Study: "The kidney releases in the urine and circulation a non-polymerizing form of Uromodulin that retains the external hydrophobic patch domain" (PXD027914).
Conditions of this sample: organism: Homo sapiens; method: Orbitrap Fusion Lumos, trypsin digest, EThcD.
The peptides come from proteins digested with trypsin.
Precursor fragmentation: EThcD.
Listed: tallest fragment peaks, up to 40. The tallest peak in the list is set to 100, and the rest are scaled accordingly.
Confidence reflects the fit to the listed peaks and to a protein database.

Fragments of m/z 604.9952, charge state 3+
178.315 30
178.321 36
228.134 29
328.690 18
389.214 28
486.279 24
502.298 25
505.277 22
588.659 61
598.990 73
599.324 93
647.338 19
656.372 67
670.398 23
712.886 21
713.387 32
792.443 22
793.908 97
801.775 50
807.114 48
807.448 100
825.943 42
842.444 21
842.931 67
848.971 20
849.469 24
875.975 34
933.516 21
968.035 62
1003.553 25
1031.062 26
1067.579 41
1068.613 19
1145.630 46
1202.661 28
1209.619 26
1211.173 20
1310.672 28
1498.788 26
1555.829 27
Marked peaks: y3 +NQK (389.214), y4 +I (502.298), z4 (486.279), z14(2+) (842.444), c13 (1555.829), y12-H2O(2+) (712.886), y12-NH3(2+) (713.387), parent-H2O(3+) (598.990), parent-NH3(3+) (599.324)
Proposed peptide: LEQEIQDLQTLINQK
Probability: 0.80
Could also be: LDQEIQELQTLINQK (prob. 0.10)
Measured neutral mass: 1811.964 Da